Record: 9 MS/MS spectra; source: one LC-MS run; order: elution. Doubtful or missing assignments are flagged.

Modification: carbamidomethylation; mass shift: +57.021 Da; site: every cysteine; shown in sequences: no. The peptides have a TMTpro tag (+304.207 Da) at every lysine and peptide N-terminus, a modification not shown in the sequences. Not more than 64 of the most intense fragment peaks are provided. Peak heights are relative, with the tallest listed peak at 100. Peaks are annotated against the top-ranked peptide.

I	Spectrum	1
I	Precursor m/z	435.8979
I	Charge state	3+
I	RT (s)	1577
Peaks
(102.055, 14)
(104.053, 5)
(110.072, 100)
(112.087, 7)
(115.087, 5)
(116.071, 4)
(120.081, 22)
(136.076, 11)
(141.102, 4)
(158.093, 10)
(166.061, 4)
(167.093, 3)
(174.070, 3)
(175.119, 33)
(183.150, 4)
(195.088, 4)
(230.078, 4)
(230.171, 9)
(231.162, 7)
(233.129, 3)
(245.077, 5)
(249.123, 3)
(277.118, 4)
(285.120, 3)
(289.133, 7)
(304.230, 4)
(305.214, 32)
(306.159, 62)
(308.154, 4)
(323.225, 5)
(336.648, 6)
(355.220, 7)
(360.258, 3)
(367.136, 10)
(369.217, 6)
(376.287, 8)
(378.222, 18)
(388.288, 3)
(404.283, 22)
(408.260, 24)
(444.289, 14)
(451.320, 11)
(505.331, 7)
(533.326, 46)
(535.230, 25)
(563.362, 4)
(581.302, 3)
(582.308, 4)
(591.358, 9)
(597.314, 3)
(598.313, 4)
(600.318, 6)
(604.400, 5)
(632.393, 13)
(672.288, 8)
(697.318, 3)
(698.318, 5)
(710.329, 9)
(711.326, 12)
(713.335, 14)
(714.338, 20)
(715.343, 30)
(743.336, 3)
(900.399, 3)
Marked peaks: 102.055 = imm. E, 104.053 = imm. M, 110.072 = imm. H, 112.087 = imm. R-NH3, 158.093 = y1-NH3, 167.093 = HG-CO internal, 175.119 = y1, 195.088 = HG internal, 230.078 = GGD internal, 289.133 = y2-NH3, 305.214 = tag ion, 306.159 = y2, 336.648 = y6^2, 367.136 = HGGD internal, 376.287 = a1, 404.283 = b1, 505.331 = a2, 533.326 = b2, 535.230 = y5, 604.400 = a3, 632.393 = b3, 672.288 = y6, 900.399 = y8
Sequence: VEVHGGDMR as its M+2 isotope (prob. 0.99)
Explained intensity: 58%; Observed mass: 1304.672 Da (M+2 peak); Residues whose order the peaks leave open: G5-D7

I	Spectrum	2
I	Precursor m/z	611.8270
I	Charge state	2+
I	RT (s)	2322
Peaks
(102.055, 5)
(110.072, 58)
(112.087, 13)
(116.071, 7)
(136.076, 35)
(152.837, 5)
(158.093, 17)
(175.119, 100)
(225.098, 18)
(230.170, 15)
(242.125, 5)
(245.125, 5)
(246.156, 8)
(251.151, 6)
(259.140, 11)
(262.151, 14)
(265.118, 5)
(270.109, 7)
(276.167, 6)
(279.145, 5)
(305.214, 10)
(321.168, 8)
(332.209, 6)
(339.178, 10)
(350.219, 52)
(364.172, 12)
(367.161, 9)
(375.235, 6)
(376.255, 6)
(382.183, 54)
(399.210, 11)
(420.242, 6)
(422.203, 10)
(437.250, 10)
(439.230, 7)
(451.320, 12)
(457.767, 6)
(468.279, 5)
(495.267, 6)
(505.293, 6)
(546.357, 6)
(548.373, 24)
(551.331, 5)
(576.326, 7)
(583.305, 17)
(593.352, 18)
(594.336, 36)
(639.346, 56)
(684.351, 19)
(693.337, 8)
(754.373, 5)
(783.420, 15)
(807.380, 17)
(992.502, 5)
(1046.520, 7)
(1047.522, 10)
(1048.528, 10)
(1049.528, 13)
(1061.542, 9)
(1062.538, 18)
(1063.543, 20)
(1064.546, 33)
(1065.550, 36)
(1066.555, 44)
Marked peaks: 112.087 = imm. R-NH3, 136.076 = imm. Y, 158.093 = y1-NH3, 175.119 = y1, 259.140 = y2-NH3, 276.167 = y2, 305.214 = tag ion, 422.203 = y3-NH3, 439.230 = y3, 468.279 = b1, 583.305 = b2, 639.346 = y5, 684.351 = b3, 754.373 = y6, 783.420 = b4
Sequence: YDTVYTR as its M+1 isotope (prob. 0.99)
Explained intensity: 32%; Observed mass: 1221.639 Da (M+1 peak); Residues whose order the peaks leave open: none

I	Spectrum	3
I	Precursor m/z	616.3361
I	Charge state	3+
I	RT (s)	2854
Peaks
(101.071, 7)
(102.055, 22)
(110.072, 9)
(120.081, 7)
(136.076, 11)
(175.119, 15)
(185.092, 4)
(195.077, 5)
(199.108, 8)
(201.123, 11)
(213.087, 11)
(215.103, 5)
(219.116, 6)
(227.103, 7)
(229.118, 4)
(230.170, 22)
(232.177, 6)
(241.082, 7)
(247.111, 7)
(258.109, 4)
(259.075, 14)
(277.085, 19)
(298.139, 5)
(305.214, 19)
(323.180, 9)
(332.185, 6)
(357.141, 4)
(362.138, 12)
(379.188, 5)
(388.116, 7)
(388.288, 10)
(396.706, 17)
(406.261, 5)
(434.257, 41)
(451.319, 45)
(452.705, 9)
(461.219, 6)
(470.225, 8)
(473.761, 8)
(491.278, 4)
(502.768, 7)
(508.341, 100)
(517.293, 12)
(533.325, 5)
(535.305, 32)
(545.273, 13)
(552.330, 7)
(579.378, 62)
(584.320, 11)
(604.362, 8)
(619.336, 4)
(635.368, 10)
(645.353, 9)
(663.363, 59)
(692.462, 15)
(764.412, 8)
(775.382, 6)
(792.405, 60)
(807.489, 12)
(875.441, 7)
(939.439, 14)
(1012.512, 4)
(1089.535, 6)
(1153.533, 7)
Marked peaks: 101.071 = imm. Q, 102.055 = imm. E, 201.123 = DL-CO internal, 215.103 = VD internal, 219.116 = M(ox)V-CO internal, 229.118 = DL internal, 247.111 = M(ox)V internal, 258.109 = QE internal, 259.075 = EM(ox)-H2O internal, 277.085 = EM(ox) internal, 305.214 = tag ion, 362.138 = M(ox)VD internal, 406.261 = a1, 434.257 = b1, 451.319 = y1, 508.341 = y2, 517.293 = b2-H2O, 535.305 = b2, 579.378 = y3, 635.368 = a3, 645.353 = b3-H2O, 663.363 = b3, 692.462 = y4, 764.412 = a4, 775.382 = b4-NH3, 792.405 = b4, 807.489 = y5, 875.441 = b5-CH4SO, 939.439 = b5, 1089.535 = b7-CH4SO, 1153.533 = b7
Sequence: ETQEM(ox)VDLAGK as its M+2 isotope (prob. 0.99)
Explained intensity: 70%; Observed mass: 1845.986 Da (M+2 peak); Residues whose order the peaks leave open: none

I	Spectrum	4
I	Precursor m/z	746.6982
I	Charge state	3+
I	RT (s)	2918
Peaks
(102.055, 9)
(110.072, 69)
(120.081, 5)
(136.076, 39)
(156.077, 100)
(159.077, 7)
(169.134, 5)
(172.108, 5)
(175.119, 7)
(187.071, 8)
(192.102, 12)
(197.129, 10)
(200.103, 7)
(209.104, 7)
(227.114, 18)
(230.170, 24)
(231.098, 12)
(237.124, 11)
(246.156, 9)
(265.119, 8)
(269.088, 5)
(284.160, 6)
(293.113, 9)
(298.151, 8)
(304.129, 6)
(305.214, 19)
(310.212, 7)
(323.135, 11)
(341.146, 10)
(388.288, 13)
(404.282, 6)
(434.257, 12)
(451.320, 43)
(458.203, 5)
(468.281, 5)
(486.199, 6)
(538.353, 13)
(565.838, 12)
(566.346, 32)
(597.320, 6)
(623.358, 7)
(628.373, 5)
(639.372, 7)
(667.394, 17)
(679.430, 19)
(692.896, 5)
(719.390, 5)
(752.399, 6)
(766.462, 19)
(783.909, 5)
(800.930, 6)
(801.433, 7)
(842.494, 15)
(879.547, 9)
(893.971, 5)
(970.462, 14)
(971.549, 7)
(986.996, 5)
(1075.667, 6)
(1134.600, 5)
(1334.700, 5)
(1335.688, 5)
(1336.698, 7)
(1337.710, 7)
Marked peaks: 102.055 = imm. E, 110.072 = imm. H, 120.081 = imm. F, 136.076 = imm. Y, 156.077 = y1, 209.104 = y2-H2O, 227.114 = y2, 298.151 = y3, 305.214 = tag ion, 434.257 = b1, 565.838 = b4^2, 597.320 = b2, 639.372 = b5^2, 719.390 = b6^2, 783.909 = b7^2, 970.462 = b10^2
Sequence: EYTKFCEEEDAAH as its M+1 isotope (prob. 0.99)
Explained intensity: 41%; Observed mass: 2237.073 Da (M+1 peak); Residues whose order the peaks leave open: T3-K4, E8-D10

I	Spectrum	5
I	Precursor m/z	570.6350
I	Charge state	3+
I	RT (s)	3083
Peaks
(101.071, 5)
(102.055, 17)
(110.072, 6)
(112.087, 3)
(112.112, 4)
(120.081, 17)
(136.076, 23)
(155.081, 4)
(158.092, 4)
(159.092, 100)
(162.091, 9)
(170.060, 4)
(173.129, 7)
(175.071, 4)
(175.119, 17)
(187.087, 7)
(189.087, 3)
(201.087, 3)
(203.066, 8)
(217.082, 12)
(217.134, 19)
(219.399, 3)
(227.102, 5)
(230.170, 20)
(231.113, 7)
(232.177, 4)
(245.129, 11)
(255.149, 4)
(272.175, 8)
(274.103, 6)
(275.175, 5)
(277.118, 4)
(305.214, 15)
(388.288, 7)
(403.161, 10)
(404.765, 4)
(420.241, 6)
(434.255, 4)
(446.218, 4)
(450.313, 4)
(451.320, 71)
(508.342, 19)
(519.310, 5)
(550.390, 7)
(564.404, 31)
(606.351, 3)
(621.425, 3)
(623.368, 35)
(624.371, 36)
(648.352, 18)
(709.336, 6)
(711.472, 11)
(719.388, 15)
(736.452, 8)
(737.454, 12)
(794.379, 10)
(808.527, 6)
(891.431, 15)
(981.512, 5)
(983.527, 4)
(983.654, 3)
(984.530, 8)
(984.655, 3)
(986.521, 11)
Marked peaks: 101.071 = imm. Q, 102.055 = imm. E, 112.087 = imm. R-NH3, 120.081 = imm. F, 158.092 = y1-NH3, 175.119 = y1, 305.214 = tag ion, 420.241 = b1, 446.218 = y8^2, 519.310 = b2, 648.352 = b3, 719.388 = b4, 794.379 = y7, 891.431 = y8
Sequence: DVEAVPGEGFQTR as its M+1 isotope (prob. 0.80); or something unlisted (prob. 0.20)
Observed mass: 1708.883 Da (M+1 peak)

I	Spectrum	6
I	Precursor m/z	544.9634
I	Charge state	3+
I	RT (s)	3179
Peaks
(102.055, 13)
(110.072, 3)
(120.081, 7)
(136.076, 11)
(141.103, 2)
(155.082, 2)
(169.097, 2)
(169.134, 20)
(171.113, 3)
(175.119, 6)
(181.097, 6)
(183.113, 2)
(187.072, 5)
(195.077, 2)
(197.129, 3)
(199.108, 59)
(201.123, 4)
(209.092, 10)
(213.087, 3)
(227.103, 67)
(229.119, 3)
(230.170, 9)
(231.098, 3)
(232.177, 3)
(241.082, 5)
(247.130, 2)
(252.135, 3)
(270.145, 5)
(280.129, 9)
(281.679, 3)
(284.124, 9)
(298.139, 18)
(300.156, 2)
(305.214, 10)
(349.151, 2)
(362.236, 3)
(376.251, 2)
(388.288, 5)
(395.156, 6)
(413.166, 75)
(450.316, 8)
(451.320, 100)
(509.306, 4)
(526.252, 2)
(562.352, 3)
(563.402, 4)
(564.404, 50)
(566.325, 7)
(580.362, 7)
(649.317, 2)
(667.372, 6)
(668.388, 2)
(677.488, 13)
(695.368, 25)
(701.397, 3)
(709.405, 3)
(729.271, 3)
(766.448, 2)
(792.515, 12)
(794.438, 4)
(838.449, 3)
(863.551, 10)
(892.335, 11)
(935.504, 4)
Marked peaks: 102.055 = imm. E, 120.081 = imm. F, 281.679 = y2-H2O^2, 305.214 = tag ion, 362.236 = b1, 451.320 = y1, 509.306 = b2, 562.352 = y2-H2O, 566.325 = b3, 580.362 = y2, 667.372 = a4, 695.368 = b4, 709.405 = y3, 794.438 = b5, 838.449 = y4
Sequence: GFGEVEEEK as its M+1 isotope (prob. 0.99)
Explained intensity: 29%; Observed mass: 1631.868 Da (M+1 peak); Residues whose order the peaks leave open: none

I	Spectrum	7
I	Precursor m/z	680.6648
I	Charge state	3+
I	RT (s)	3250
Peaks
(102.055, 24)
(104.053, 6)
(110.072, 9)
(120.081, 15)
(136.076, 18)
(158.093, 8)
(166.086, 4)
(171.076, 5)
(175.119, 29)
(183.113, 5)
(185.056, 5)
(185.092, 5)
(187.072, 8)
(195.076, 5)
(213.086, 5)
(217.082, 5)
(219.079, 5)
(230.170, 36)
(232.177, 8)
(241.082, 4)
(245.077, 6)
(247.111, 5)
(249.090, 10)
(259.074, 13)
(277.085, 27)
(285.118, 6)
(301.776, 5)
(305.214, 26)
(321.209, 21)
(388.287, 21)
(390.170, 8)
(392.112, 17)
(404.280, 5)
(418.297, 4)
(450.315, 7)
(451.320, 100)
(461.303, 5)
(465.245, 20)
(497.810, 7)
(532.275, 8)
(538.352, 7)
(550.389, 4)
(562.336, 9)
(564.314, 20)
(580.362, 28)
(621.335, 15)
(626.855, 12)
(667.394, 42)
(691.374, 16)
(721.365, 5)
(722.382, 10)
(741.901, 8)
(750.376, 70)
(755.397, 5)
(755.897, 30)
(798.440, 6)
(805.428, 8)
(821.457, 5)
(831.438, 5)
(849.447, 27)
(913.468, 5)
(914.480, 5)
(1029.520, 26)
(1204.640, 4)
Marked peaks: 102.055 = imm. E, 104.053 = imm. M, 305.214 = tag ion, 392.112 = M(ox)ED internal, 451.320 = y1, 465.245 = b1, 564.314 = b2, 580.362 = y2, 621.335 = b3, 667.394 = y3, 722.382 = a4, 750.376 = b4, 798.440 = y4, 831.438 = b5-H2O, 849.447 = b5, 913.468 = y5
Sequence: CVGEVM(ox)EDMSEK as its M+2 isotope (prob. 0.98)
Explained intensity: 47%; Observed mass: 2038.973 Da (M+2 peak); Residues whose order the peaks leave open: M6-E7

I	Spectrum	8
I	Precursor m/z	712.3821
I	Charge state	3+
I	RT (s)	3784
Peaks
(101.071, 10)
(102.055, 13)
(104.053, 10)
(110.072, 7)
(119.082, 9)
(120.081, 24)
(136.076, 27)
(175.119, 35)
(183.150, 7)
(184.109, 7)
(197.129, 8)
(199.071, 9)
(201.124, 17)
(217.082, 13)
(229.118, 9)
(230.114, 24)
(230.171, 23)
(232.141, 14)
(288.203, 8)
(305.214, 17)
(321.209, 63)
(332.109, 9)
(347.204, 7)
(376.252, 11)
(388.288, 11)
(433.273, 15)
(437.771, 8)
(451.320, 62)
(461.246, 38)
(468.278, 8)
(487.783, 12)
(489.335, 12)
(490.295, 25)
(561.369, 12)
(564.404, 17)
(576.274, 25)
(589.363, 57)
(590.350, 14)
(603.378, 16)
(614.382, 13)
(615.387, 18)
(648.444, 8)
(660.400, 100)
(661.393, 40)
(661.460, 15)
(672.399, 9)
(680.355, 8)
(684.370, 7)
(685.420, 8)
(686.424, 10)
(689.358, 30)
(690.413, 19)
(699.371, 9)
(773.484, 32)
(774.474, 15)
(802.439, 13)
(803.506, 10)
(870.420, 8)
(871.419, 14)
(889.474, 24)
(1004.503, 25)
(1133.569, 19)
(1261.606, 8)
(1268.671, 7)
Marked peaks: 101.071 = imm. Q, 102.055 = imm. E, 175.119 = y1, 305.214 = tag ion, 332.109 = EN(deam)S internal, 347.204 = y3, 433.273 = b1, 461.246 = y4, 490.295 = b2, 561.369 = a3, 576.274 = y5, 589.363 = b3, 660.400 = b4, 689.358 = y6, 773.484 = b5, 802.439 = y7, 889.474 = y8, 1004.503 = y9, 1261.606 = y11
Sequence: QGVAITQEN(deam)SLLDNTAR (prob. 0.90)
Explained intensity: 42%; Observed mass: 2134.124 Da; Residues whose order the peaks leave open: Q7-E8, T15-A16

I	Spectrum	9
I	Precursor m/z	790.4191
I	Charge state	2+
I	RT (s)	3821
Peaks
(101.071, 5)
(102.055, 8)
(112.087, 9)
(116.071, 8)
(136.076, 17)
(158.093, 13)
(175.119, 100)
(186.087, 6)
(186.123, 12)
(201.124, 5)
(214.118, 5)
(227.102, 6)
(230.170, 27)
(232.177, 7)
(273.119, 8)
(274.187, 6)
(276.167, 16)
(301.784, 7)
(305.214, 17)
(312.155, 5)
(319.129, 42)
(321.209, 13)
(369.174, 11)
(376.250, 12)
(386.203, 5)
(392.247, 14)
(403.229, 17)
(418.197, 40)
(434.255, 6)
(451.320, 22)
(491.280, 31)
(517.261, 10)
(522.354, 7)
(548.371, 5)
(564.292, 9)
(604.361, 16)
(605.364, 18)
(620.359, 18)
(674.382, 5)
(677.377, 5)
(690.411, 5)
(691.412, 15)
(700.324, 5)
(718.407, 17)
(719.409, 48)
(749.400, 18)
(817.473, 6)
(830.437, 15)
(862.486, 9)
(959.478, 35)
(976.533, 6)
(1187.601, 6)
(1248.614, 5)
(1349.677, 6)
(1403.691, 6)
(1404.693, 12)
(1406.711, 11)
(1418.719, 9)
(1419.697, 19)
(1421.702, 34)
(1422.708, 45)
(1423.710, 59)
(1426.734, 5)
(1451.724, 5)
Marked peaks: 102.055 = imm. E, 112.087 = imm. R-NH3, 158.093 = y1-NH3, 175.119 = y1, 273.119 = y2-NH3, 305.214 = tag ion, 386.203 = y3-NH3, 392.247 = b1, 403.229 = y3, 620.359 = b3, 700.324 = y6-NH3, 749.400 = b4, 830.437 = y7, 862.486 = b5, 959.478 = y8, 976.533 = b6, 1187.601 = y10
Sequence: SIDEINAELDR as its M+1 isotope (prob. 0.99)
Explained intensity: 31%; Observed mass: 1578.824 Da (M+1 peak); Residues whose order the peaks leave open: I2-D3, A7-E8, L9-D10

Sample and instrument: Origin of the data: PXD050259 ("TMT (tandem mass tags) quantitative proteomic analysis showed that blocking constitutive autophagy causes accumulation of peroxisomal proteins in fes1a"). Origin (species): Arabidopsis thaliana. The proteins underwent trypsin digestion. The instrument was Q Exactive HF, and the fragmentation method was HCD.